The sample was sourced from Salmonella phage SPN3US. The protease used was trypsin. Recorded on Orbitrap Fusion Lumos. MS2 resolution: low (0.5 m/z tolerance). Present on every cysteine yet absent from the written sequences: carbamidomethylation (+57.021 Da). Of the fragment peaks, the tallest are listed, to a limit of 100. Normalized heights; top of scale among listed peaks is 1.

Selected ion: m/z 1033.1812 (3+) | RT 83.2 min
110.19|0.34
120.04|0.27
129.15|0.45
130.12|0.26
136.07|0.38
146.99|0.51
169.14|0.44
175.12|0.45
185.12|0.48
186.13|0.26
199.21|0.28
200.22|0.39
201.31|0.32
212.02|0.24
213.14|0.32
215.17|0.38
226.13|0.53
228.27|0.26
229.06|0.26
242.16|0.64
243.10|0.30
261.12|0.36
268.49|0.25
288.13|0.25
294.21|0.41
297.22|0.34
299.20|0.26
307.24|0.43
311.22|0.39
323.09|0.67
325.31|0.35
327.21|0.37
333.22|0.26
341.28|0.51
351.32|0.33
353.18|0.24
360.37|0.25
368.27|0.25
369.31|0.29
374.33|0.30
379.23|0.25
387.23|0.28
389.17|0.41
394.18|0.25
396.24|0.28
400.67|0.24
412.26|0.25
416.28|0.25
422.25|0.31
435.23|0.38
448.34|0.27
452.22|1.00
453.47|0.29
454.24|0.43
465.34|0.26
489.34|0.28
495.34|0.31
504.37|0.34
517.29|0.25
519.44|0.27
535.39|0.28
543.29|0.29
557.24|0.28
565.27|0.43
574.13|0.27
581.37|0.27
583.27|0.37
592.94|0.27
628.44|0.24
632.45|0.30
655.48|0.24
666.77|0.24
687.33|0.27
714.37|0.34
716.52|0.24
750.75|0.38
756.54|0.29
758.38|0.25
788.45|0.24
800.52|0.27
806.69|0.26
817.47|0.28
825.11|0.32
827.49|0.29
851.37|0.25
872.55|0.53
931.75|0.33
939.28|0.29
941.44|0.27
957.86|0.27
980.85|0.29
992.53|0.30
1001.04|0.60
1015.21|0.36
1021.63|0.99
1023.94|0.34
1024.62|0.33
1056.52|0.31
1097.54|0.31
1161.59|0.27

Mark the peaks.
{"1021.63": "y(19)++", "242.16": "b(2)", "1001.04": "b(21)++", "872.55": "b(9)", "341.28": "b(3)", "129.15": "y(1)-H2O", "454.24": "y(3)", "307.24": "y(2)", "583.27": "y(4)", "714.37": "y(5)", "1056.52": "b(11)", "1097.54": "y(9)", "827.49": "y(6)", "687.33": "b(7)", "120.04": "Imm-F", "941.44": "y(7)", "465.34": "b(5)-H2O", "758.38": "b(8)", "412.26": "b(4)"}

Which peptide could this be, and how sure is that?
1) LQVAAGM(+15.99)ANPSPPVGPALGQQGVNIMEFCK, 0.99

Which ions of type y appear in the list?
y2, y3, y4, y5, y6, y7, y9 and y19.

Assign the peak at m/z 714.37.
What appears at m/z 714.37 is y(5), namely the last 5 residues (MEFCK), charge 1+.